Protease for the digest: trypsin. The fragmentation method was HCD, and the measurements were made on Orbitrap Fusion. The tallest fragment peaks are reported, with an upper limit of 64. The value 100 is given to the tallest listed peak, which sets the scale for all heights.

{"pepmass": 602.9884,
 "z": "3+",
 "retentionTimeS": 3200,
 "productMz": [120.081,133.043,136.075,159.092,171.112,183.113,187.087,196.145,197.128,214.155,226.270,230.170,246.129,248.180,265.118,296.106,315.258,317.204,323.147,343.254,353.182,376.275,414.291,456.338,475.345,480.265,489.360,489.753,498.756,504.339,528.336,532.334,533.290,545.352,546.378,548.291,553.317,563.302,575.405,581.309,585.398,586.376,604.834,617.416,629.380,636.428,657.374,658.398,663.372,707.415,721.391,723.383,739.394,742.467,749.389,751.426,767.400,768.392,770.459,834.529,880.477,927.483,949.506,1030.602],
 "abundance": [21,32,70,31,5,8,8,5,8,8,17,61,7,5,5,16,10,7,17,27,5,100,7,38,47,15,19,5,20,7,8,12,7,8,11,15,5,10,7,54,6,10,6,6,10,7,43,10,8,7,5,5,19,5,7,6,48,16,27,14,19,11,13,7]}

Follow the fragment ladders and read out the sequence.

Converting the precursor at m/z 602.9884 (3+) to neutral mass gives 1805.943 Da.

y series | from C-terminus | start H2O + H+ (19.018):
y1 376.275: +357.257 = K(+229.16)
y2 475.345: +99.070 = V
y? 927.483: +452.138 = a stretch that the mass alone does not identify
Going from the last y ion to the whole peptide (MH+): 879.47 = a stretch that the mass alone does not identify

From the N-terminus, the b series, with one proton (1.007) as its origin:
b1 317.204: +316.197 = S with the terminal +229.16
b2 480.265: +163.061 = Y
b3 581.309: +101.044 = T
b4 767.400: +186.091 = W
b5 880.477: +113.077 = L/I

These steps get as far as (+229.16)-SYTWL(452.138 Da)VK(+229.16), leaving the gaps open. L = Leu or Ile.

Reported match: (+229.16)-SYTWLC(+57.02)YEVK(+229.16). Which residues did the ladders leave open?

The gap of 452.138 is C(+57.02)YE, calculated 452.137.
Calculated mass 1805.943 Da; observed 1805.943 Da.

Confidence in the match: high, 99%
Fragment matches:
376.275: y1 +K(+229.16)
475.345: y2 +V
927.483: y5 +C(+57.02)YE
317.204: b1 +(+229.16)-S
480.265: b2 +Y
581.309: b3 +T
767.400: b4 +W
880.477: b5 +L
586.376: y3-H2O
563.302: b3-H2O
749.389: b4-H2O
553.317: a3
739.394: a4
265.118: int YT
133.043: imm(C(cam))
136.075: imm(Y)
159.092: imm(W)
230.170: tag ion